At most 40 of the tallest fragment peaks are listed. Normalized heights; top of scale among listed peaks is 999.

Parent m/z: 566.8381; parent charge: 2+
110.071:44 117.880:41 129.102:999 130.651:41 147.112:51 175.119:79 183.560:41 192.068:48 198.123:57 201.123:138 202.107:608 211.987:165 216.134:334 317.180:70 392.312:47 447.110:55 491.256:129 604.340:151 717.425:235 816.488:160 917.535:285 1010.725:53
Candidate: SKTVILSTGAR (prob. 0.99)
Molecular formula: C48H89N15O16
Calculated mass: 1131.6612 Da
Precursor mass error: +0.4 ppm
Backbone bonds with an ion: 6 of 10
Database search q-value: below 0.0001
Protein match: NADH dehydrogenase (ahpF, P42974)
Protein positions: 307-317
Organism: Bacillus subtilis
Order not shown by the fragments: S1-K2, S7-A10
Peak assignments:
175.12: y1
491.26: y5
604.34: y6
717.43: y7
816.49: y8
917.54: y9
216.13: b2
317.18: b3
198.12: b2-18

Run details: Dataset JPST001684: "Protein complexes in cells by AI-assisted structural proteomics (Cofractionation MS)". The sample material stems from Bacillus subtilis subsp. subtilis str. 168. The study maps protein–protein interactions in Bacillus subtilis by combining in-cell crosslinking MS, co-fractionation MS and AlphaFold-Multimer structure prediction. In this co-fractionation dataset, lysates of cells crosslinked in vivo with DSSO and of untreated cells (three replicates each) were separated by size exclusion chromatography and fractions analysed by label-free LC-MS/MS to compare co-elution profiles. The digestion used trypsin. The data come from Q Exactive.